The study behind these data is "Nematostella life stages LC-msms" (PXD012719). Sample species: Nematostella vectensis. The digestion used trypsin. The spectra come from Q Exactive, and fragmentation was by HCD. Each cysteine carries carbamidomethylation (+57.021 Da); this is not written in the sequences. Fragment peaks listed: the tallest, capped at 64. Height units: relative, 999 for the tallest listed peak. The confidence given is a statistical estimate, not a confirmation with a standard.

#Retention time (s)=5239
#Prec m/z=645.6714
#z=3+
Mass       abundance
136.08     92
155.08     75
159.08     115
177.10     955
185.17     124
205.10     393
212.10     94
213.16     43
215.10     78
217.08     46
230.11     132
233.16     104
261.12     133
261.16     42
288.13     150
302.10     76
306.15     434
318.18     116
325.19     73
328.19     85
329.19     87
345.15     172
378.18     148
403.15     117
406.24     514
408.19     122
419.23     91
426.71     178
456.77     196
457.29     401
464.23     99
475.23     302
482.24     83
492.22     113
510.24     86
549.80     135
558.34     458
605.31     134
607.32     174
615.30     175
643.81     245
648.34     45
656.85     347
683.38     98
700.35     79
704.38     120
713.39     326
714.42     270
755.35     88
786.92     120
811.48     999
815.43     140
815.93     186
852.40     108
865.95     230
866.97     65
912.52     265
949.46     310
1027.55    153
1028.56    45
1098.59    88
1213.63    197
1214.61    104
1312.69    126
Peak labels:
457.29 y4
558.34 y5
714.42 y7
811.48 y8
406.24 y8^2+
912.52 y9
456.77 y9^2+
1027.55 y10
1098.59 y11
549.80 y11^2+
1213.63 y12
607.32 y12^2+
1312.69 y13
656.85 y13^2+
713.39 y14^2+
786.92 y15^2+
815.43 y16^2+
865.95 y17^2+
205.10 b2
306.15 b3
510.24 b5
648.34 y13-NH3^2+
288.13 b3-H2O
345.15 b4-H2O
492.22 b5-H2O
605.31 b6-H2O
704.38 b7-H2O
177.10 a2
482.24 a5
155.08 int. PG
159.08 int. TG
185.17 int. IV-CO
213.16 int. IV
215.10 int. VD
217.08 int. DT
233.16 int. FI-CO
261.16 int. FI
302.10 int. DAD
318.18 int. GFI
328.19 int. IVD
403.15 int. DADT
419.23 int. TGFI
815.93 y16^2+ isotope
Likeliest peptide: GFTGFIVDADTPGVTPGRK
Assignment confidence: 99%
Elemental formula: C87H135N23O27 | Precursor error: +1.3 ppm | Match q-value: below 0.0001 | Protein match: Medium-chain specific acyl-CoA dehydrogenase, mitochondrial (NEMVEDRAFT_v1g125111, A7SNP7) | Protein positions: 185-203 | Neutral mass: 1933.992 Da